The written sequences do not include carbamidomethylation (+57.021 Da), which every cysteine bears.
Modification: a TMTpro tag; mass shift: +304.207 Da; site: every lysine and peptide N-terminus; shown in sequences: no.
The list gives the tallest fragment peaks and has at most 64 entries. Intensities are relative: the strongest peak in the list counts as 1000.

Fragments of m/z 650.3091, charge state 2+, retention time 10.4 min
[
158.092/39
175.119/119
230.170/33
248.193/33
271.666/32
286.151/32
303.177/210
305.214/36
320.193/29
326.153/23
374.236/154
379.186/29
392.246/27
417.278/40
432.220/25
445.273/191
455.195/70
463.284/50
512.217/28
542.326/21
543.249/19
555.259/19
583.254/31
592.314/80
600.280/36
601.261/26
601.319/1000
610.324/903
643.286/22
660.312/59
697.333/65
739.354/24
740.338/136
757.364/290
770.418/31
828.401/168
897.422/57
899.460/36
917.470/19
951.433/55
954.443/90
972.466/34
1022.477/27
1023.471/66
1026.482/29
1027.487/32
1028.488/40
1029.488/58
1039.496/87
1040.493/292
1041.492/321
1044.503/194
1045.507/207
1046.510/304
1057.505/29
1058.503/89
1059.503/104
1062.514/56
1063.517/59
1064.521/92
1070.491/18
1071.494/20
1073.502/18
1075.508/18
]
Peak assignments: precursor-H3PO4^2 (601.319); y7 (757.364); y3 (303.177); b2-H3PO4 (445.273); y8 (828.401); y7-NH3 (740.338); y1 (175.119); internal-PPME (455.195); y6 (660.312); y1-NH3 (158.092); whole tag (305.214); b6-H3PO4 (899.460); y3-NH3 (286.151); internal-PPMEGA (583.254); b5-H3PO4 (770.418); y7^2 (379.186); internal-PPMEG (512.217); y4 (432.220); y7-H2O (739.354); internal-PPM (326.153); y6-NH3 (643.286); b3-H3PO4 (542.326); b2 (543.249)
Peptide matches:
1. S[Phospho]APPMEGAR (almost certain, 99%)
Modifications: phosphorylation on S1; Precursor error: +1.7 ppm; Matched intensity: 40%; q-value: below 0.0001; From protein: Prostate tumor-overexpressed gene 1 protein (PTOV1, Q86YD1); Location: 53-61; Taxon: Homo sapiens; Neutral mass: 1298.604 Da; Residues the ladder does not order: P4-M5, G7-A8

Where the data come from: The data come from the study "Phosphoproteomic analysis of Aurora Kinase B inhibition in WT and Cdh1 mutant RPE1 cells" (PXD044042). This one is from Homo sapiens. Sample conditions: strain: RPE1; material: cells; tmt mix: wild type and Cdh1 mutant, barasertib and untreated. Peptides were generated by digestion with trypsin. Recorded with HCD fragmentation (instrument: Orbitrap Eclipse).